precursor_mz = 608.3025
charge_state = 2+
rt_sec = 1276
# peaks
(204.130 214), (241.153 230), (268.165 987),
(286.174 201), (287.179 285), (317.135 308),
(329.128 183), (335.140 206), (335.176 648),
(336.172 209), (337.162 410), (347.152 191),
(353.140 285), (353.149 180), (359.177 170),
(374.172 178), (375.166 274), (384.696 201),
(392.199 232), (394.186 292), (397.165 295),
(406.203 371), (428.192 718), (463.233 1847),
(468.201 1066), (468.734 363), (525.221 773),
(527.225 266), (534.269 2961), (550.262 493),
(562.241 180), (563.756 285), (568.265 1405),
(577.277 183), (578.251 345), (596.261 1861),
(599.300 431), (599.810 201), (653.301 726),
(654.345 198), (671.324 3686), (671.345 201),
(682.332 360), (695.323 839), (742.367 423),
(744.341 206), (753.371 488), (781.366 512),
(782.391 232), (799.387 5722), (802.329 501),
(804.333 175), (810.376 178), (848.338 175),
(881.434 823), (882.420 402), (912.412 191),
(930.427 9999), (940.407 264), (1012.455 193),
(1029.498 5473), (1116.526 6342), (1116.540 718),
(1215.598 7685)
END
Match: VSVMGAHAGAMGK, probability 0.99
Modifications: none | Molecular formula: C50H86N16O15S2 | Mass error: +0.4 ppm | Matched intensity: 75% | Bond coverage: 10 of 12 | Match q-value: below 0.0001 | Observed mass: 1214.590 Da | Stretches of unproven order: G9-A10, G12-K13
Fragment matches:
m/z 204.130: y2
m/z 268.165: b3-18
m/z 286.174: b3
m/z 335.176: y3
m/z 336.172: y7^2+
m/z 337.162: GAHA internal
m/z 359.177: VMGA internal
m/z 397.165: MGAH internal
m/z 463.233: y5
m/z 534.269: y6
m/z 550.262: y12-17^2+
m/z 599.300: precursor-18^2+
m/z 671.324: y7
m/z 682.332: b7
m/z 742.367: y8
m/z 753.371: b8
m/z 799.387: y9
m/z 881.434: b10
m/z 930.427: y10
m/z 1012.455: b11
m/z 1029.498: y11
m/z 1116.526: y12
m/z 1215.598: precursor

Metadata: Species sampled: Caulobacter vibrioides NA1000. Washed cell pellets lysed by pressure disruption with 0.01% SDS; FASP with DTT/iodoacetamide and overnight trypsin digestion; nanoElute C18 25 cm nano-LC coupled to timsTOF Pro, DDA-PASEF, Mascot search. Experimental condition: strain: NA1000; material: whole cells. Protease: trypsin. The data come from timsTOF Pro.